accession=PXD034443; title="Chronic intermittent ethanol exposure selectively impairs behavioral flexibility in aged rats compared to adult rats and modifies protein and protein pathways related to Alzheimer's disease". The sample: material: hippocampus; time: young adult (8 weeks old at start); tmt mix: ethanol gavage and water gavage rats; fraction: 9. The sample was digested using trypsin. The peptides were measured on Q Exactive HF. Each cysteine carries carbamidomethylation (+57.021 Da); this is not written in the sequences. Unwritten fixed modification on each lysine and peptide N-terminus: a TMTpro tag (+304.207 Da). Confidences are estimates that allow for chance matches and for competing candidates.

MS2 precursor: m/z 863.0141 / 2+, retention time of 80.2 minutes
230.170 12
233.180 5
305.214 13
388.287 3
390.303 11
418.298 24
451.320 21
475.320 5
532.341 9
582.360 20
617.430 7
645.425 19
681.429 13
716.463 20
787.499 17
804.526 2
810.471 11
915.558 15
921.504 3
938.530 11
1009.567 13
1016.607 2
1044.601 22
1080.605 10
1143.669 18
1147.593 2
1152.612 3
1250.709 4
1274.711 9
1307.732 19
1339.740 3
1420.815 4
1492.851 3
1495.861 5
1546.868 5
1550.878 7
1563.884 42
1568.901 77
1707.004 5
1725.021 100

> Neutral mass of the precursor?
Multiplying (m/z − 1.00728) by 2 gives a neutral mass of 1724.014 Da.

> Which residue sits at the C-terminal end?
Lysine, symbol K.

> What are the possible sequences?
  IGGLAAQEVMK, 99%

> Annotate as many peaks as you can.
y(1) = 451.320, y(2) = 582.360, y(3) = 681.429, y(4) = 810.471, y(5) = 938.530, y(6) = 1009.567, y(7) = 1080.605, y(9) = 1250.709, y(10) = 1307.732, b(1) = 418.298, b(2) = 475.320, b(3) = 532.341, b(4) = 645.425, b(5) = 716.463, b(6) = 787.499, b(7) = 915.558, b(8) = 1044.601, b(9) = 1143.669, b(10) = 1274.711, y(5)-NH3 = 921.504, a(1) = 390.303, a(4) = 617.430, a(8) = 1016.607, precursor = 1725.021, cleaved tag = 305.214